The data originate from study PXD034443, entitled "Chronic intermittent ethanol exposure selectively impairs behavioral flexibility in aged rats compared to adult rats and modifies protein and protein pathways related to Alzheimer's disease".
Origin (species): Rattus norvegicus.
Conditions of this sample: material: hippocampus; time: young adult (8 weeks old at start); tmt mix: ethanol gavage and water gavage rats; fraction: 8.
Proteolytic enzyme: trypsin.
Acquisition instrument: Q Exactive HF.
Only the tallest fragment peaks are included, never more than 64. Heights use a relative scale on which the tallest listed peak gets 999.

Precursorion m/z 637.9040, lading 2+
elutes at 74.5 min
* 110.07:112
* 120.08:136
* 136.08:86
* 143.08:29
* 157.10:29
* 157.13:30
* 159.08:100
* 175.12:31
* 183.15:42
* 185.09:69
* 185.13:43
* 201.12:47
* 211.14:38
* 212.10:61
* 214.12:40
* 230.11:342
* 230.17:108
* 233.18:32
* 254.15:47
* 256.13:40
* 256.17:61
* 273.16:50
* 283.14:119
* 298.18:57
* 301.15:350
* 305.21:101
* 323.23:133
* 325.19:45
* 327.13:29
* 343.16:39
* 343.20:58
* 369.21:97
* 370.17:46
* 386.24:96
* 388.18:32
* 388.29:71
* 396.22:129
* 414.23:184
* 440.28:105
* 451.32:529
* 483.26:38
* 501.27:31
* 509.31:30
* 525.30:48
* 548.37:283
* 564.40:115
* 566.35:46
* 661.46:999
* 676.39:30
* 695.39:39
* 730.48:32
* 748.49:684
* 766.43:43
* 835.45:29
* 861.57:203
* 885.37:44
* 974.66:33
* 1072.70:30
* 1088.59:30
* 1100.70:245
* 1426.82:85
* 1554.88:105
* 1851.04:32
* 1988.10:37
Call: SAAALLSPIK[+304.2071] [confident]
Modifications: a TMTpro tag on K10
Cleavages seen: 8 of 9
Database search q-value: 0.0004
Source protein: Ankyrin-3 (Ank3, O70511)
Observed mass: 1273.793 Da
Order not shown by the fragments: S1-A2
Fragment assignments: y1+ (451.32), y2+ (564.40), y3+ (661.46), y4+ (748.49), y5+ (861.57), y6+ (974.66), b2+ (159.08), b3+ (230.11), b4+ (301.15), b5+ (414.23), y4-H2O+ (730.48), b3-H2O+ (212.10), b4-H2O+ (283.14), b5-H2O+ (396.22), b6-H2O+ (509.31), a4+ (273.16), a5+ (386.24), internal AA (143.08), internal SP-CO (157.10), internal AL-CO (157.13), internal PI-CO (183.15), internal SP (185.09), internal AL (185.13), internal LS (201.12), internal PI (211.14), internal AAA (214.12), internal AAL (256.17), internal LSP (298.18), intact tag (305.21)